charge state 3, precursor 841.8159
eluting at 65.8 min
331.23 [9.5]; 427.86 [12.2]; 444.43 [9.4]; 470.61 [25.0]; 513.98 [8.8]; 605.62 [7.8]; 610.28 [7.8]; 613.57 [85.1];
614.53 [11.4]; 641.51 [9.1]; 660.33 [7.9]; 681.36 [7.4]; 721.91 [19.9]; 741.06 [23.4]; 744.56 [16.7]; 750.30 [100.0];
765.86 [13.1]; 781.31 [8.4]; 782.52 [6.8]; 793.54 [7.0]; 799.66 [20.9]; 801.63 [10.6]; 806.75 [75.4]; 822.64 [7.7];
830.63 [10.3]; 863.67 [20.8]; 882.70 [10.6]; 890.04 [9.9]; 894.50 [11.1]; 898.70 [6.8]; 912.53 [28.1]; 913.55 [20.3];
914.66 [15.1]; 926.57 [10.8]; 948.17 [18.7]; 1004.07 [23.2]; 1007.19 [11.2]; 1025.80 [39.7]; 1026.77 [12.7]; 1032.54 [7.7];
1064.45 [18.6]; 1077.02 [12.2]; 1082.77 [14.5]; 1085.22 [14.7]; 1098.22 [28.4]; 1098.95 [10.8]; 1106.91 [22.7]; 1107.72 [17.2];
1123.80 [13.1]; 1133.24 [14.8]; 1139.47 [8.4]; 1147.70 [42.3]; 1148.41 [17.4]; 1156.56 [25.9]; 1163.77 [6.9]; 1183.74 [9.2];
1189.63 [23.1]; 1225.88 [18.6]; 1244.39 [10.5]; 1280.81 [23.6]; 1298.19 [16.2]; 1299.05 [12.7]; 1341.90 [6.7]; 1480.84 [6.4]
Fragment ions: 444.43 y4+, 1225.88 y11+, 750.30 y14++, 806.75 y15++, 898.70 y17++, 1106.91 y21++, 1156.56 y22++, 613.57 b6+, 799.66 b8+, 1025.80 b10+, 1082.77 b11+, 1183.74 b12+, 1189.63 b23++, 741.06 y14-H2O++, 1123.80 b22-H2O++, 614.53 b6+ iso1, 1026.77 b10+ iso1
Call: VLVSTIDAILGTDPSQQEIVALLK, confident
Elemental formula: C113H195N27O37 | Calculated monoisotopic mass: 2522.4207 Da | Mass error: +2.0 ppm | Cleavages seen: 12 of 23 | Precursor neutral mass: 2522.426 Da | Residues the ladder does not order: V1-L2, S4-I6, P14-V20, A21-L23

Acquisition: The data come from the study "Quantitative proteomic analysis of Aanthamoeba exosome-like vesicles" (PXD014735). The sample material stems from Acanthamoeba castellanii. Sample details: strain: ATCC 30010; material: extracellular vesicles from culture supernatant; medium: PYG medium (proteose peptone yeast extract glucose); extract: exosome-like vesicle protein, trypsin digest, desalted. The protease here was trypsin. Instrument: LTQ Orbitrap; fragmentation: CID. Expect fragment mass errors of up to 0.5 m/z.